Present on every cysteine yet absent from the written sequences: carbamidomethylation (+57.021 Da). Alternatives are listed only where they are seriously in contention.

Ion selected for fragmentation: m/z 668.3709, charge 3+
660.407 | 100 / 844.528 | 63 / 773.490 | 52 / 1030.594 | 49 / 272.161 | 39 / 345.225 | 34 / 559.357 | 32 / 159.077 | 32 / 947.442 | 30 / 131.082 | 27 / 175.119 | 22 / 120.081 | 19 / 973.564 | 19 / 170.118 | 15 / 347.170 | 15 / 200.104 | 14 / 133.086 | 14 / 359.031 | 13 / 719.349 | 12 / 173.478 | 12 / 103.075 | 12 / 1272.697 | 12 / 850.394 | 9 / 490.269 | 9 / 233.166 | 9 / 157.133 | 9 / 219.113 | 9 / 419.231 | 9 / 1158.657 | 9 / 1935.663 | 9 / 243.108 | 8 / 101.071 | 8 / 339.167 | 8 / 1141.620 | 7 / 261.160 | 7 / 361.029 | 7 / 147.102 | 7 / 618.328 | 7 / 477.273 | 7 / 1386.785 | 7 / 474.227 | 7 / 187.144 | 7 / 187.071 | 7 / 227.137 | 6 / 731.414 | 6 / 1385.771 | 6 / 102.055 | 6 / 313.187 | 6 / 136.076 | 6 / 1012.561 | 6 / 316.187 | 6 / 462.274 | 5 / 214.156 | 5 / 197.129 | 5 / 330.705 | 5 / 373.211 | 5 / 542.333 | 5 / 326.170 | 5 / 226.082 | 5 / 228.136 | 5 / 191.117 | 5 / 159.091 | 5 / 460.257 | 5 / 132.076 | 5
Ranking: {"SALFAQLNQGEAITK[+86.0368]GLR": "strong"}
Chemical formula: C88H147N25O28
Monoisotopic mass: 2002.0847 Da
Intensity explained: 75%
Backbone bonds with an ion: 15 of 17
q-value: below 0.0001
Organism: Mus musculus
Observed mass: 2002.091 Da
What each peak is: 101.071 [immonium Q], 102.055 [immonium E], 120.081 [immonium F], 131.082 [a2], 159.077 [b2], 175.119 [y1], 187.071 [int GE], 191.117 [int FA-28], 200.104 [int AQ], 219.113 [int FA], 228.136 [int LN], 233.166 [int LF-28], 243.108 [int NQ], 261.160 [int LF], 272.161 [b3], 313.187 [int AQL], 316.187 [int TK[+86.0368]], 330.705 [y5^2], 345.225 [y3], 347.170 [int FAQ], 373.211 [int TK[+86.0368]G], 419.231 [b4], 460.257 [int LFAQ], 462.274 [a5], 490.269 [b5], 542.333 [y4-17], 559.357 [y4], 618.328 [b6], 660.407 [y5], 731.414 [b7], 773.490 [y6], 844.528 [y7], 973.564 [y8], 1030.594 [y9], 1141.620 [y10-17], 1158.657 [y10], 1272.697 [y11], 1385.771 [y12], 1386.785 [y12 M+1]

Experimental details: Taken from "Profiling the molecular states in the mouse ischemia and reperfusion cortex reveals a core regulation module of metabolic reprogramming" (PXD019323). Taxon: Mus musculus. Peptides were generated by digestion with trypsin. MS2 spectra: HCD, acquired on Q Exactive Plus.